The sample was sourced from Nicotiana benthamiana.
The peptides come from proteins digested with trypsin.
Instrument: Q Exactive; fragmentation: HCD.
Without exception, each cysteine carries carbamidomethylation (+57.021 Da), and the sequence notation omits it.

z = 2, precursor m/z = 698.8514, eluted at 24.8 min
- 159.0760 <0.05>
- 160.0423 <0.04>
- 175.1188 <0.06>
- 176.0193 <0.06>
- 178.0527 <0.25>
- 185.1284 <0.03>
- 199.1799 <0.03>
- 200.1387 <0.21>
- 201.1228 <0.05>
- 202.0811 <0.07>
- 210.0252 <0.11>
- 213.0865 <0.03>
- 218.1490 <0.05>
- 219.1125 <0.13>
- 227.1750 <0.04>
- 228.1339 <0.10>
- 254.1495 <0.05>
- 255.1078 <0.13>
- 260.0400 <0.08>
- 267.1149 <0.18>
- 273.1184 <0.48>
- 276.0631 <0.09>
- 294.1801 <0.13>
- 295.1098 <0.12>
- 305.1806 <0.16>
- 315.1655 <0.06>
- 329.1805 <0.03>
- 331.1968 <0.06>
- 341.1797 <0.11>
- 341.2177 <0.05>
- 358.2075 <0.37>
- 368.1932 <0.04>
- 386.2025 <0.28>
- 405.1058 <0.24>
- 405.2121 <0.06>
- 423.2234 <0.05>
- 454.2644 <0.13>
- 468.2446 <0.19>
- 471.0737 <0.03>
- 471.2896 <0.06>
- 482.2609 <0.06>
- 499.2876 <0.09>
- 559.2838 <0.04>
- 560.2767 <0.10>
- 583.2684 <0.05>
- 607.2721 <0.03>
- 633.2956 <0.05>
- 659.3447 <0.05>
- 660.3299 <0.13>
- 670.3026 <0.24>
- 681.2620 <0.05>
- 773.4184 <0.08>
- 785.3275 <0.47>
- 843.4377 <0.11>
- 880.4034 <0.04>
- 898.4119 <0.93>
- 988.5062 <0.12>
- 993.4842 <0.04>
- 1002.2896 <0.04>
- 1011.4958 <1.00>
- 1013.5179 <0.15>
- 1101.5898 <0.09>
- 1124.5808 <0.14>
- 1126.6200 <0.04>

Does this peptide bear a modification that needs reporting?
No modification to report.

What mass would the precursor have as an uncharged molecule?
It is 1395.688 Da, since (m/z − 1.00728) × 2 gives that value.

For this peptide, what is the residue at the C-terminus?
K, lysine.

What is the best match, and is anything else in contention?
ASNILLDSDYSAK (firm)

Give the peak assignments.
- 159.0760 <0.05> [b2]
- 160.0423 <0.04> [n/a]
- 175.1188 <0.06> [n/a]
- 176.0193 <0.06> [n/a]
- 178.0527 <0.25> [n/a]
- 185.1284 <0.03> [n/a]
- 199.1799 <0.03> [internal IL-CO]
- 200.1387 <0.21> [y2-H2O]
- 201.1228 <0.05> [y2-NH3]
- 202.0811 <0.07> [internal SN]
- 210.0252 <0.11> [n/a]
- 213.0865 <0.03> [n/a]
- 218.1490 <0.05> [y2]
- 219.1125 <0.13> [n/a]
- 227.1750 <0.04> [internal IL]
- 228.1339 <0.10> [internal NI]
- 254.1495 <0.05> [n/a]
- 255.1078 <0.13> [b3-H2O]
- 260.0400 <0.08> [n/a]
- 267.1149 <0.18> [n/a]
- 273.1184 <0.48> [b3]
- 276.0631 <0.09> [n/a]
- 294.1801 <0.13> [n/a]
- 295.1098 <0.12> [n/a]
- 305.1806 <0.16> [y3]
- 315.1655 <0.06> [internal SNI]
- 329.1805 <0.03> [n/a]
- 331.1968 <0.06> [n/a]
- 341.1797 <0.11> [n/a]
- 341.2177 <0.05> [internal NIL]
- 358.2075 <0.37> [a4]
- 368.1932 <0.04> [b4-H2O]
- 386.2025 <0.28> [b4]
- 405.1058 <0.24> [n/a]
- 405.2121 <0.06> [n/a]
- 423.2234 <0.05> [n/a]
- 454.2644 <0.13> [n/a]
- 468.2446 <0.19> [y4]
- 471.0737 <0.03> [n/a]
- 471.2896 <0.06> [a5]
- 482.2609 <0.06> [b5-NH3]
- 499.2876 <0.09> [b5]
- 559.2838 <0.04> [n/a]
- 560.2767 <0.10> [n/a]
- 583.2684 <0.05> [y5]
- 607.2721 <0.03> [n/a]
- 633.2956 <0.05> [n/a]
- 659.3447 <0.05> [n/a]
- 660.3299 <0.13> [n/a]
- 670.3026 <0.24> [y6]
- 681.2620 <0.05> [n/a]
- 773.4184 <0.08> [n/a]
- 785.3275 <0.47> [y7]
- 843.4377 <0.11> [n/a]
- 880.4034 <0.04> [y8-H2O]
- 898.4119 <0.93> [y8]
- 988.5062 <0.12> [n/a]
- 993.4842 <0.04> [y9-H2O]
- 1002.2896 <0.04> [n/a]
- 1011.4958 <1.00> [y9]
- 1013.5179 <0.15> [n/a]
- 1101.5898 <0.09> [n/a]
- 1124.5808 <0.14> [y10]
- 1126.6200 <0.04> [n/a]